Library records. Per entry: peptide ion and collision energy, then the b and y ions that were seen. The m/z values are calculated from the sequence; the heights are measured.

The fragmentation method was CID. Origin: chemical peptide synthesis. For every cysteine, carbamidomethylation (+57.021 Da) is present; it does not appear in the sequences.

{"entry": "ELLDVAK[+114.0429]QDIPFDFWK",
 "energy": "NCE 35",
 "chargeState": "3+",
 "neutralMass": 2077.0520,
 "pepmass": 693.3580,
 "mz_array": [243.134,333.192,420.208,442.248,471.245,476.750,480.261,563.791,570.313,595.287,598.293,620.333,641.350,719.362,742.356,754.880,804.414,839.409,861.928,883.488,918.470,952.493,1067.520,1126.574,1239.658],
 "intensity_array": [3,1,46,1,1,4,1,2,5,2,3,10,5,7,5,15,9,100,8,1,22,3,4,1,2],
 "annotation": ["b2","y2","y6^2+","b7^2+","b4","y7^2+","y3","b9^2+","b5","y4","y9^2+","b10^2+","b6","y10^2+","y5","y11^2+","y12^2+","y6","y13^2+","b7","y14^2+","y7","y8","b9","b10"]}

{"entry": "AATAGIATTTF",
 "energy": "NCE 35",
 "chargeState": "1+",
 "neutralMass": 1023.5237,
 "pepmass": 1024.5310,
 "mz_array": [368.182,485.272,540.266,556.309,653.350,657.357,710.372,758.404,781.409,859.452,882.457,953.494],
 "intensity_array": [4,39,4,61,4,86,43,96,25,100,32,11],
 "annotation": ["y3","b6","y5","b7","y6","b8","y7","b9","y8","b10","y9","y10"]}

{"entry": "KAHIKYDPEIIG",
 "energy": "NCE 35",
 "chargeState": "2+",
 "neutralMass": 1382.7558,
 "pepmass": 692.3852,
 "mz_array": [337.198,371.224,450.282,528.303,541.785,578.377,592.819,598.327,628.338,654.869,741.441,856.468,934.488,1047.572,1082.563,1184.631,1195.647],
 "intensity_array": [2,2,8,13,7,3,5,63,5,100,3,23,3,2,4,2,5],
 "annotation": ["b3","b6^2+","b4","y5","b9^2+","b5","y10^2+","b10^2+","y11^2+","b11^2+","b6","b7","y8","y9","b9","y10","b10"]}

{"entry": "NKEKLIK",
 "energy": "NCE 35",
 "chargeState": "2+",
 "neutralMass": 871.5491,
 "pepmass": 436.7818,
 "mz_array": [147.113,243.145,260.197,307.187,363.729,372.188,373.281,379.760,500.283,613.367,630.419,726.451,758.513],
 "intensity_array": [19,5,21,1,3,8,10,100,9,23,23,51,14],
 "annotation": ["y1","b2","y2","b5^2+","b6^2+","b3","y3","y6^2+","b4","b5","y5","b6","y6"]}

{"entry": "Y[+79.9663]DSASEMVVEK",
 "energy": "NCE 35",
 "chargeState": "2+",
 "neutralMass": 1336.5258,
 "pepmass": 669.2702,
 "mz_array": [276.155,303.170,359.064,367.691,375.224,411.207,446.096,474.292,490.242,517.133,547.755,604.165,605.333,733.208,734.375,821.407,864.248,892.444,963.317,979.477,1062.385,1094.503,1191.427],
 "intensity_array": [12,6,21,2,38,2,14,23,7,8,8,22,100,10,19,55,9,27,21,38,22,8,20],
 "annotation": ["y2","y5^2+","b2","y6^2+","y3","y7^2+","b3","y4","y9^2+","b4","y10^2+","b5","y5","b6","y6","y7","b7","y8","b8","y9","b9","y10","b10"]}

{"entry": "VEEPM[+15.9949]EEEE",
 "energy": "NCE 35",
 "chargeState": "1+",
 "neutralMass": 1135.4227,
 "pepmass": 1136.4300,
 "mz_array": [406.146,535.188,602.249,731.292,779.276,860.334,908.319,989.377],
 "intensity_array": [3,2,5,16,100,38,19,60],
 "annotation": ["y3","y4","b5","b6","y6","b7","y7","b8"]}

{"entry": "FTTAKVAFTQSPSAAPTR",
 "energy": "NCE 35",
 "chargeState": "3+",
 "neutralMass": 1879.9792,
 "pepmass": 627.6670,
 "mz_array": [249.123,301.666,350.171,373.219,393.709,444.257,457.738,484.266,508.262,515.294,548.295,549.303,581.796,591.811,602.326,617.315,640.338,648.372,666.849,683.854,699.378,719.409,730.896,754.891,766.415,786.410,816.939,866.477,867.463,914.469,967.525,1095.583,1182.615],
 "intensity_array": [5,1,83,22,19,20,5,4,9,13,18,6,15,42,19,4,2,3,2,5,100,19,2,13,2,27,24,12,8,3,8,11,25],
 "annotation": ["b2","y6^2+","b3","y3","y8^2+","y4","y9^2+","b9^2+","y10^2+","y5","b10^2+","b5","y11^2+","b11^2+","y6","y12^2+","b12^2+","b6","y13^2+","b13^2+","y7","b7","y14^2+","b15^2+","y15^2+","y8","y16^2+","b8","y17^2+","y9","b9","b10","b11"]}

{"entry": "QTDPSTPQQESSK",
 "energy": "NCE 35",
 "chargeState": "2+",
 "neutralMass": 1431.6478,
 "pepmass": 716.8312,
 "mz_array": [230.114,234.145,321.177,345.140,402.198,442.193,450.219,452.722,496.238,529.225,544.765,578.278,602.278,630.273,652.802,706.337,727.326,803.389,855.384,904.437,983.443,991.469,1088.522,1112.485,1203.549,1286.550,1304.596],
 "intensity_array": [3,3,5,10,3,2,2,1,2,2,16,15,22,21,11,5,1,100,3,18,2,4,43,2,10,7,3],
 "annotation": ["b2","y2","y3","b3","y7^2+","b4","y4","y8^2+","y9^2+","b5","y10^2+","y5","y11^2+","b6","y12^2+","y6","b7","y7","b8","y8","b9","y9","y10","b10","y11","b12","y12"]}

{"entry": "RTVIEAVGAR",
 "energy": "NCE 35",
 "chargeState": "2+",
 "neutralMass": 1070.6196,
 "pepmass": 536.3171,
 "mz_array": [175.119,246.156,258.156,300.179,303.178,335.698,357.224,385.232,402.246,407.743,413.743,449.261,458.267,470.309,473.283,599.351,602.326,670.388,715.410,769.457,814.478,826.478,897.515,915.526],
 "intensity_array": [21,2,4,4,8,4,8,13,12,17,15,17,2,25,100,75,19,31,31,50,38,31,60,83],
 "annotation": ["y1","y2","b2","b5^2+","y3","b6^2+","b3","b7^2+","y4","y8^2+","b8^2+","b9^2+","y9^2+","b4","y5","b5","y6","b6","y7","b7","y8","b8","b9","y9"]}

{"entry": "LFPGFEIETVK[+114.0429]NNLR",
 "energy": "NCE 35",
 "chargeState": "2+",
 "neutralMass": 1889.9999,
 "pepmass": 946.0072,
 "mz_array": [516.289,544.296,691.345,758.427,804.429,815.931,857.495,858.951,889.465,933.472,958.543,1034.519,1087.585,1133.588,1200.670,1329.712,1375.726,1630.855],
 "intensity_array": [5,2,1,12,2,100,4,2,5,2,6,1,7,3,4,3,2,1],
 "annotation": ["y4","y8^2+","b6","y5","b7","y13^2+","y6","b14^2+","y14^2+","b8","y7","b9","y8","b10","y9","y10","b11","y13"]}

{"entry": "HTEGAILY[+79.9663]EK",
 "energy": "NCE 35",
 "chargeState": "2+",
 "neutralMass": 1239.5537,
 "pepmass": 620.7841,
 "mz_array": [239.114,248.611,276.155,305.153,361.695,368.156,373.180,408.699,425.178,483.210,496.215,519.185,547.731,552.255,609.299,632.269,722.383,745.353,816.390,873.412,965.413,1002.454,1094.455,1103.502],
 "intensity_array": [51,2,17,3,2,12,7,6,5,7,44,85,12,6,42,69,54,46,14,94,42,77,76,100],
 "annotation": ["b2","b5^2+","y2","b6^2+","b7^2+","b3","y5^2+","y6^2+","b4","b8^2+","b5","y3","b9^2+","y9^2+","b6","y4","b7","y5","y6","y7","b8","y8","b9","y9"]}